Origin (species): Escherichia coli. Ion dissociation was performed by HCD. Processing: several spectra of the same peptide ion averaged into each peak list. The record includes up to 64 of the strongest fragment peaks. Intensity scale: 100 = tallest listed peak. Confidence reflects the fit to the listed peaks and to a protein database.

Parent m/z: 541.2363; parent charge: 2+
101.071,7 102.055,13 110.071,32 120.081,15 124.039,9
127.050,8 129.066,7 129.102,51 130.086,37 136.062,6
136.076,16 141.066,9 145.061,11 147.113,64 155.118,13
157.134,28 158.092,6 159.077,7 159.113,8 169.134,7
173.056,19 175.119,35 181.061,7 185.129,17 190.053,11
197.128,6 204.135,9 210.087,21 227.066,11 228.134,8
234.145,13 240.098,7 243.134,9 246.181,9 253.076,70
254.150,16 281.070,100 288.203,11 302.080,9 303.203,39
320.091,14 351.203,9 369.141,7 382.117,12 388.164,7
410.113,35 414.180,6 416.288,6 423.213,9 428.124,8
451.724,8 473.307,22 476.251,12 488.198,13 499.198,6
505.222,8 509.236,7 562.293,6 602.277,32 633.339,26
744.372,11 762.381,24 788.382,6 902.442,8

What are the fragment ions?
[(147.113, "y1"), (129.102, "y1-18"), (303.203, "y3"), (130.086, "y1-17"), (633.339, "y6"), (762.381, "y7"), (473.307, "y5"), (173.056, "b2"), (320.091, "b3"), (102.055, "Imm-E"), (145.061, "a2"), (744.372, "y7-18"), (302.080, "b3-18"), (246.181, "y2"), (228.134, "int. GIG"), (902.442, "y9-64"), (509.236, "p-64(2+)"), (388.164, "int. C(cam)GIG"), (416.288, "y4")]

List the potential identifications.
N(deam)GM(ox)EC(cam)GIGVK
Assignment confidence: secure

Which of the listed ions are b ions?
b2 and b3.

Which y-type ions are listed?
y1, y2, y3, y4, y5, y6 and y7.

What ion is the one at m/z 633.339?
The peak at m/z 633.339 belongs to y6, i.e. the last 6 residues (CGIGVK), charge 1+.